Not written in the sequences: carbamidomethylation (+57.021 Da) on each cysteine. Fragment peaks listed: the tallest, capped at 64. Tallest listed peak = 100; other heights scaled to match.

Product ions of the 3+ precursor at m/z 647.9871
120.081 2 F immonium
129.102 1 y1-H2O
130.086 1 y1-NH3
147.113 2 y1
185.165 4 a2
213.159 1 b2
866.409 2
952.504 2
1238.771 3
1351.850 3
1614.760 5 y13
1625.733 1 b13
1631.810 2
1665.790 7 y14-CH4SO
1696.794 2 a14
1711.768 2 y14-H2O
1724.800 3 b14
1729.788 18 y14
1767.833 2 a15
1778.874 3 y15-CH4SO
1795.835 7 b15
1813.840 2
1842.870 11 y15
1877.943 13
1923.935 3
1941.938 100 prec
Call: VLDFEHFLPM[+15.9949]LQTVAK plus a calcium ion in place of two protons (+37.947 Da), site not determined
Reliability: 40%
Precursor neutral mass: 1940.939 Da

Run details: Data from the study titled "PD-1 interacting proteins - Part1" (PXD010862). Source species: Mus musculus. Experimental condition: material: CD4+ effector T cells; extract: Strep-Tactin affinity purification of PD-1 complexes. Proteolysis was carried out with trypsin. Measured on Orbitrap Fusion Lumos. Fragment peaks have been charge-reduced to 1+ wherever their charge could be determined.